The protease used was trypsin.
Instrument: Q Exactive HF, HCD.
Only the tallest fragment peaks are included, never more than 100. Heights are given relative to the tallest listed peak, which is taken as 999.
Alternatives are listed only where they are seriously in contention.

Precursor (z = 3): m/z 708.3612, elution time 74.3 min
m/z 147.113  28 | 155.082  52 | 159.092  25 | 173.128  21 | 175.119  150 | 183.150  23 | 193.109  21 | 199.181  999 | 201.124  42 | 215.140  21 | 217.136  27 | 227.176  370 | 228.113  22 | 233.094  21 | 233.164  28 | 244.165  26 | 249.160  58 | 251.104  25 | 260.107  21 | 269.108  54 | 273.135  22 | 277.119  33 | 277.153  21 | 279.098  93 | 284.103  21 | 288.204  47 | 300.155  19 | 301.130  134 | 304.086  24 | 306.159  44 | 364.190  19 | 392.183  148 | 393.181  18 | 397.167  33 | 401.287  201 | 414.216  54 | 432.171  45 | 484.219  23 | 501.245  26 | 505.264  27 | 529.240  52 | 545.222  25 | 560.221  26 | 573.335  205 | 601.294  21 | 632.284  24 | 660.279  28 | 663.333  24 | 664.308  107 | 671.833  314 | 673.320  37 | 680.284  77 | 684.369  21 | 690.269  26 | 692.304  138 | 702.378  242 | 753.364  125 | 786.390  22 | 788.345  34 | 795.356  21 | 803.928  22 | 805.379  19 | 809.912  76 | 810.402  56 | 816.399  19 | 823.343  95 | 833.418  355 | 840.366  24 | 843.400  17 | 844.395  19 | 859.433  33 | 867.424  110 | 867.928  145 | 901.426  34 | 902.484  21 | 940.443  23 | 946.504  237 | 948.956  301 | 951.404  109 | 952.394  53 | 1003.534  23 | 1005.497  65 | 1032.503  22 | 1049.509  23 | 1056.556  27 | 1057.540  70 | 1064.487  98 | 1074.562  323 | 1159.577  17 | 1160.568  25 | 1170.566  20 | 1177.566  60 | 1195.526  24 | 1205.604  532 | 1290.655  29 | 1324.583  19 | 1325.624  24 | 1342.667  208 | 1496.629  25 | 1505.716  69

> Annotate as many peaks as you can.
a2 = 199.181 | y10 = 1205.604 | b2 = 227.176 | y7 = 833.418 | y9 = 1074.562 | y11^2 = 671.833 | y15^2 = 948.956 | y6 = 702.378 | y8 = 946.504 | y11 = 1342.667 | y5 = 573.335 | y3 = 401.287 | y1 = 175.119 | internal-LYD = 392.183 | y14^2 iso1 = 867.928 | internal-YH = 301.130 | y12^2 = 753.364 | y14^2 = 867.424 | internal-YD = 279.098 | y13^2 = 809.912 | y9-17 = 1057.540 | y12 = 1505.716 | y16^2 = 1005.497 | b9 = 1177.566 | internal-LY-28 = 249.160 | internal-IYH = 414.216 | internal-HM = 269.108 | internal-DIYH = 529.240 | y2 = 288.204 | internal-YHM = 432.171 | internal-HMQ = 397.167 | b10 = 1290.655 | b4 = 505.264 | y9-18 = 1056.556 | internal-YD-28 = 251.104 | y11-17 = 1325.624 | b8 = 1049.509 | y15-17^2 = 940.443 | internal-YH-28 = 273.135 | y6-18 = 684.369 | internal-LY = 277.153 | internal-MQ = 260.107 | y7-17 = 816.399

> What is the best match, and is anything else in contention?
LLYDIYHMQIMEGDIIR
P(correct): 99%

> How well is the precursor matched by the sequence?
+1.2 ppm, based on a calculated m/z of 708.3603.

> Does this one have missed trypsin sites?
No site was missed.

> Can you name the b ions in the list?
b2, b4, b8, b9 and b10.